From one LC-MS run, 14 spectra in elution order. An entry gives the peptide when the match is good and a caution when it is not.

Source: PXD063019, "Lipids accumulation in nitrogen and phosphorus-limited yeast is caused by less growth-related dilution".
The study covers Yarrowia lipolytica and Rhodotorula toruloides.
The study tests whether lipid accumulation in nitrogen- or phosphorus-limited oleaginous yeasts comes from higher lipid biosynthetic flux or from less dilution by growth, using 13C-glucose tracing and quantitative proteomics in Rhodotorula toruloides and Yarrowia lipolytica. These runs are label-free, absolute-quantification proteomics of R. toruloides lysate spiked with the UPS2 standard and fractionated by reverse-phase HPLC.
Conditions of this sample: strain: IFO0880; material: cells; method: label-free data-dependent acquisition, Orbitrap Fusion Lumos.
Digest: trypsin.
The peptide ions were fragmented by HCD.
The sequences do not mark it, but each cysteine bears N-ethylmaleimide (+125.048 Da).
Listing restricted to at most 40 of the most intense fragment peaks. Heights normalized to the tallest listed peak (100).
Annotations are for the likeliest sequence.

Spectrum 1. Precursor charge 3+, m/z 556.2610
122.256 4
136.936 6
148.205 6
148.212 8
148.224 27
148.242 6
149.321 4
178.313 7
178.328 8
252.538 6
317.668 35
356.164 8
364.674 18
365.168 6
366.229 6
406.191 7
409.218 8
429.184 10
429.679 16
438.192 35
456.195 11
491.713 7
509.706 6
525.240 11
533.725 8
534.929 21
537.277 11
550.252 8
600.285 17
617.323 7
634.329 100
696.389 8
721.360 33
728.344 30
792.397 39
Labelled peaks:
* 409.218 = y3
* 537.277 = y4
* 634.329 = y5
* 317.668 = y5++
* 721.360 = y6
* 792.397 = y7
* 600.285 = b5
* 728.344 = b6
* 364.674 = b6++
* 438.192 = b7++
* 525.240 = y9-H2O++
* 356.164 = b6-NH3++
* 429.184 = b7-H2O++
* 429.679 = b7-NH3++
* 534.929 = p-CH4SO+++
* 550.252 = p-H2O+++
Leading candidate: RQNSNQM(ox)ASPQSFR [99%]
Modifications: oxidation on M7 | Molecular formula: C66H107N25O24S | Calculated monoisotopic mass: 1665.7642 Da | Mass error: -1.8 ppm | Bond coverage: 7 of 13 | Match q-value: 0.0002

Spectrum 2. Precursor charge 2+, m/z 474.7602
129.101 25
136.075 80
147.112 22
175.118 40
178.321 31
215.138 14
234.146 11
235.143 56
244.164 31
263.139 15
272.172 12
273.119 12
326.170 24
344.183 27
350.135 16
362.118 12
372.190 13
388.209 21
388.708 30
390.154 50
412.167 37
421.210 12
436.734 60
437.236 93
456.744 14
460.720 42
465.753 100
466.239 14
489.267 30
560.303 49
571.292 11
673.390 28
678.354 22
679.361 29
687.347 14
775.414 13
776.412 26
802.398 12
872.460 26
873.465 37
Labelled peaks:
* 147.112 = y1
* 244.164 = y2
* 489.267 = y5
* 560.303 = y6
* 673.390 = y7
* 802.398 = b8
* 129.101 = y1-H2O
* 372.190 = b3-NH3
* 687.347 = b7-H2O
* 465.753 = p-H2O++
* 466.239 = p-NH3++
Leading candidate: QFLASASPK [98%]
Modifications: none | Molecular formula: C43H69N11O13 | Calculated monoisotopic mass: 947.5076 Da | Mass error: -1.9 ppm | Bond coverage: 5 of 8 | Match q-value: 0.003

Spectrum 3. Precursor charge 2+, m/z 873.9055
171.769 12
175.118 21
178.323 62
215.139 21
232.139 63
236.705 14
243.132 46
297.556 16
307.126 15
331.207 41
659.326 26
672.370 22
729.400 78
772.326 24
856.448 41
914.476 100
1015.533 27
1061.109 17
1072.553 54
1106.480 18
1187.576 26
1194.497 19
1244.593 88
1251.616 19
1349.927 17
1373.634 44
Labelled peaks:
* 175.118 = y1
* 232.139 = y2
* 331.207 = y3
* 672.370 = y7
* 729.400 = y8
* 914.476 = y10
* 1015.533 = y11
* 1072.553 = y12
* 1187.576 = y13
* 1244.593 = y14
* 1373.634 = y15
* 243.132 = b2
* 215.139 = a2
Leading candidate: ELMEGDGTGQGGGQVVGR [99%]
Modifications: none | Molecular formula: C69H115N23O28S | Calculated monoisotopic mass: 1745.8003 Da | Mass error: -2.2 ppm | Bond coverage: 12 of 17 | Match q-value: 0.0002

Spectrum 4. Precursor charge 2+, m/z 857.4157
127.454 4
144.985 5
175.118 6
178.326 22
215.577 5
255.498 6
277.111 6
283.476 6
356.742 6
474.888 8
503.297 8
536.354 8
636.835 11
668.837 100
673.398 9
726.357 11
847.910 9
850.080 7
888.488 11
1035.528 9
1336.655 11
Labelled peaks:
* 175.118 = y1
* 503.297 = y4
* 673.398 = y6
* 888.488 = y8
* 1035.528 = y9
* 1336.655 = y12
* 668.837 = y12++
* 726.357 = y13++
* 636.835 = y12-CH4SO++
Leading candidate: VYDPGFM(ox)NTAVLQSR [99%]
Modifications: oxidation on M7 | Molecular formula: C75H116N20O24S | Calculated monoisotopic mass: 1712.8192 Da | Mass error: -1.4 ppm | Bond coverage: 7 of 14 | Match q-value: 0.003

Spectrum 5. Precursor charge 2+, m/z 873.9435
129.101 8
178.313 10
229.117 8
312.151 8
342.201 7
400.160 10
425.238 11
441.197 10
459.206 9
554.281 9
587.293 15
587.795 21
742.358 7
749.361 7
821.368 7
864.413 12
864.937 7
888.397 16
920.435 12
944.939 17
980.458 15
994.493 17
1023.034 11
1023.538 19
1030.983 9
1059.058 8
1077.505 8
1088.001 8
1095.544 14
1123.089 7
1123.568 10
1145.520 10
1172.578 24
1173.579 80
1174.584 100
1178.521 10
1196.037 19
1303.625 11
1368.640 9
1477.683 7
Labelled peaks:
* 1477.683 = y13
* 129.101 = y1-H2O
* 864.937 = p-H2O++
Leading candidate: LRPDSTVICQGFTGK [60%]; alternatively other [40%]

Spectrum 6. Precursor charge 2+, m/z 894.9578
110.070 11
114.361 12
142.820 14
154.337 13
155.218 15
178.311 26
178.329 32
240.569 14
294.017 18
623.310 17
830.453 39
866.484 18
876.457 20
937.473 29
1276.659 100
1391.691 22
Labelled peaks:
* 937.473 = y8
* 1276.659 = y11
* 1391.691 = y12
Leading candidate: GLINDPEINGTYQINK [60%]; alternatively other [40%]

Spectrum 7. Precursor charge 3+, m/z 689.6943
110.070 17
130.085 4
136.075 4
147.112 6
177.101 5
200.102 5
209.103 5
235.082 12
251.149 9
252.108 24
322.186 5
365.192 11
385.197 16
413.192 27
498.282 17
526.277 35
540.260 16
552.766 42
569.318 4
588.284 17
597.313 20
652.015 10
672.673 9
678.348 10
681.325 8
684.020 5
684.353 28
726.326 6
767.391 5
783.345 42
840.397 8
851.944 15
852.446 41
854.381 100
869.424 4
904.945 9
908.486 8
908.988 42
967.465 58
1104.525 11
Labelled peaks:
* 147.112 = y1
* 851.944 = y15++
* 908.486 = y16++
* 252.108 = b2
* 365.192 = b3
* 130.085 = y1-NH3
* 235.082 = b2-NH3
* 684.020 = p-NH3+++
* 110.070 = imm. H
Leading candidate: NHLGLSELITERDEEALK [60%]; alternatively other [40%]

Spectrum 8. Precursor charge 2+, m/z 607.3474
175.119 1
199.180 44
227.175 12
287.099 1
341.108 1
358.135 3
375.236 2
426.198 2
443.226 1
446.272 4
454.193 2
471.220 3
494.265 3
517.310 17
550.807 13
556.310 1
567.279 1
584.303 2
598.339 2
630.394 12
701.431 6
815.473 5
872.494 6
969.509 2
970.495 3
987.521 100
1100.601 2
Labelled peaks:
* 175.119 = y1
* 375.236 = y3
* 446.272 = y4
* 517.310 = y5
* 630.394 = y6
* 701.431 = y7
* 815.473 = y8
* 872.494 = y9
* 987.521 = y10
* 494.265 = y10++
* 1100.601 = y11
* 550.807 = y11++
* 227.175 = b2
* 584.303 = b6
* 969.509 = y10-H2O
* 970.495 = y10-NH3
* 567.279 = b6-NH3
* 199.180 = a2
* 556.310 = a6
* 598.339 = p-H2O++
* 287.099 = int DGN
* 358.135 = int DGNA
Leading candidate: LIDGNAIAASLR [99%]
Modifications: none | Molecular formula: C52H92N16O17 | Calculated monoisotopic mass: 1212.6826 Da | Mass error: -2.0 ppm | Bond coverage: 10 of 11 | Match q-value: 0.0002

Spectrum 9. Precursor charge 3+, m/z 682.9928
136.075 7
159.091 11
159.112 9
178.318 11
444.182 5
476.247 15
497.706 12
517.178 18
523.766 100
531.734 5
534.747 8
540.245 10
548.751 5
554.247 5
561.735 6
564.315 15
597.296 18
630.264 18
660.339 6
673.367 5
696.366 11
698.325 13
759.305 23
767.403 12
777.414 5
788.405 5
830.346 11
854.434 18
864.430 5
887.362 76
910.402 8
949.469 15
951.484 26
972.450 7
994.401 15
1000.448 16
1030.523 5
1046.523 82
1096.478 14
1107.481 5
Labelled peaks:
* 597.296 = y5
* 696.366 = y6
* 767.403 = y7
* 854.434 = y8
* 951.484 = y9
* 476.247 = y9++
* 698.325 = b6
* 910.402 = b8
* 1096.478 = b9
* 136.075 = imm. Y
* 159.091 = imm. W
Leading candidate: YSPHNVPDWPSAVSFTSR [90%]
Modifications: none | Molecular formula: C93H131N25O28 | Calculated monoisotopic mass: 2045.9595 Da | Mass error: -1.4 ppm | Bond coverage: 7 of 17 | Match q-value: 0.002

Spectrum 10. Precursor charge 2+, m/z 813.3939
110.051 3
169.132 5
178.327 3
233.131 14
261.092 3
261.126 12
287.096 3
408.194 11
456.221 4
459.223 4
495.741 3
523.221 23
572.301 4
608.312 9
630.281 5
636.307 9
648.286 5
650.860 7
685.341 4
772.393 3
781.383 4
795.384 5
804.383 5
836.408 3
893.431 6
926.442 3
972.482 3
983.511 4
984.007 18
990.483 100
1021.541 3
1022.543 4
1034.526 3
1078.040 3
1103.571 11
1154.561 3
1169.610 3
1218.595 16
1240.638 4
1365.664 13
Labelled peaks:
* 836.408 = y8
* 893.431 = y9
* 990.483 = y10
* 495.741 = y10++
* 1103.571 = y11
* 1218.595 = y12
* 1365.664 = y13
* 261.126 = b2
* 408.194 = b3
* 523.221 = b4
* 636.307 = b5
* 972.482 = y10-H2O
* 459.223 = b4-CH4SO
* 233.131 = a2
* 608.312 = a5
* 804.383 = p-H2O++
Leading candidate: M(ox)LFDLPGSSGTELSR [90%]
Modifications: oxidation on M1 | Molecular formula: C69H112N18O25S | Calculated monoisotopic mass: 1624.7767 Da | Mass error: -2.1 ppm | Bond coverage: 6 of 14 | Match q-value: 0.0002

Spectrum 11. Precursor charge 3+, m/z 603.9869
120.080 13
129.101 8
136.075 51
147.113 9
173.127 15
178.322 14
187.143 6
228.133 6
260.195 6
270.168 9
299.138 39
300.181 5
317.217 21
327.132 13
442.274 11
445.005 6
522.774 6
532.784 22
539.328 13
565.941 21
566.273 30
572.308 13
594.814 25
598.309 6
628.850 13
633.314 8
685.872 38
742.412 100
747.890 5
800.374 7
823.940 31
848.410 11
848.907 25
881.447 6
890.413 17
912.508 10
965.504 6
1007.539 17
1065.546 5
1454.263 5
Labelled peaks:
* 522.774 = y8++
* 572.308 = y9++
* 628.850 = y10++
* 685.872 = y11++
* 742.412 = y12++
* 823.940 = y13++
* 327.132 = b2
* 299.138 = a2
* 598.309 = p-NH3+++
* 228.133 = int LN
* 136.075 = imm. Y
Leading candidate: YYLNLVLIDEENRR [90%]
Modifications: none | Molecular formula: C81H128N22O25 | Calculated monoisotopic mass: 1808.9421 Da | Mass error: -1.8 ppm | Bond coverage: 6 of 13 | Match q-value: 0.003

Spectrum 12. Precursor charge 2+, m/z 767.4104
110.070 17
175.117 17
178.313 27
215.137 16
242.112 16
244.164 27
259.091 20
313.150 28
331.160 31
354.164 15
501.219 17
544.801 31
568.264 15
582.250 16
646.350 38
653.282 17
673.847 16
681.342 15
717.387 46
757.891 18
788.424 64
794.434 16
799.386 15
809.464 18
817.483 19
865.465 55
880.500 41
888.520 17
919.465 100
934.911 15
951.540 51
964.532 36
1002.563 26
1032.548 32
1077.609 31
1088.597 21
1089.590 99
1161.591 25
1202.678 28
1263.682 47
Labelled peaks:
* 568.264 = y4
* 681.342 = y5
* 794.434 = y6
* 865.465 = y7
* 964.532 = y8
* 1077.609 = y9
* 1263.682 = y11
Leading candidate: AAQGELVALIEYEK [99%]
Modifications: none | Molecular formula: C69H112N16O23 | Calculated monoisotopic mass: 1532.8086 Da | Mass error: -1.5 ppm | Bond coverage: 7 of 13 | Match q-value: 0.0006

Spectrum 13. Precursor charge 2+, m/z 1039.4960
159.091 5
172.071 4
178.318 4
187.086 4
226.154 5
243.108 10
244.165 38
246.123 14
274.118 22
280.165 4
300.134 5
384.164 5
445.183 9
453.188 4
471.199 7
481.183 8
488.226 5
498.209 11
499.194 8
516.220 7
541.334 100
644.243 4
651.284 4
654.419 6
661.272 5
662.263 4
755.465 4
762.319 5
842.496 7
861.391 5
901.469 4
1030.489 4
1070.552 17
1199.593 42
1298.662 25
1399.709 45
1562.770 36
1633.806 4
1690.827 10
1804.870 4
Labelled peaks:
* 244.165 = y2
* 541.334 = y5
* 654.419 = y6
* 755.465 = y7
* 842.496 = y8
* 1070.552 = y9
* 1199.593 = y10
* 1298.662 = y11
* 1399.709 = y12
* 1562.770 = y13
* 1633.806 = y14
* 1690.827 = y15
* 1804.870 = y16
* 274.118 = b2
* 445.183 = b4
* 516.220 = b5
* 226.154 = y2-H2O
* 498.209 = b5-H2O
* 499.194 = b5-NH3
* 661.272 = b6-H2O
* 762.319 = b7-H2O
* 861.391 = b8-H2O
* 246.123 = a2
* 488.226 = a5
* 1030.489 = p-H2O++
* 172.071 = int NG
* 243.108 = int NGA
* 159.091 = imm. W
Leading candidate: SWNGAYTVECSTIPSLPK [99%]
Modifications: only the fixed ones | Molecular formula: C93H140N22O30S | Calculated monoisotopic mass: 2076.9826 Da | Mass error: -2.5 ppm | Bond coverage: 13 of 17 | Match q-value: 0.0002 | From protein: Aspartyl proteinase (AAT19DRAFT_9950, A0A2T0A1H4) | Position in protein: 327-344 | Organism: Rhodotorula toruloides

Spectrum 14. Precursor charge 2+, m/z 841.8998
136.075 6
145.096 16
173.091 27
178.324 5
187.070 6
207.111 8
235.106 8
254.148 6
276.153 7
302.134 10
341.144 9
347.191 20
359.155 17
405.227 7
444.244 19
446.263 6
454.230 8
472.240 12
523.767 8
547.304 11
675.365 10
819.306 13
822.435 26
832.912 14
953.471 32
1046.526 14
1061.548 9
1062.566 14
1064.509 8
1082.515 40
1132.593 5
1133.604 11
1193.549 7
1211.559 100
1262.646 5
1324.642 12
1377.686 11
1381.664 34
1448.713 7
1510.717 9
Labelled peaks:
* 276.153 = y2
* 347.191 = y3
* 446.263 = y4
* 547.304 = y5
* 675.365 = y6
* 822.435 = y7
* 953.471 = y8
* 1082.515 = y9
* 1211.559 = y10
* 1324.642 = y11
* 1381.664 = y12
* 1510.717 = y13
* 173.091 = b2
* 302.134 = b3
* 359.155 = b4
* 472.240 = b5
* 1064.509 = y9-H2O
* 1193.549 = y10-H2O
* 341.144 = b4-H2O
* 454.230 = b5-H2O
* 145.096 = a2
* 444.244 = a5
* 187.070 = int EG
Leading candidate: TAEGIEEMFQTVAEK [99%]
Modifications: none | Molecular formula: C72H115N17O27S | Calculated monoisotopic mass: 1681.7869 Da | Mass error: -1.1 ppm | Bond coverage: 12 of 14 | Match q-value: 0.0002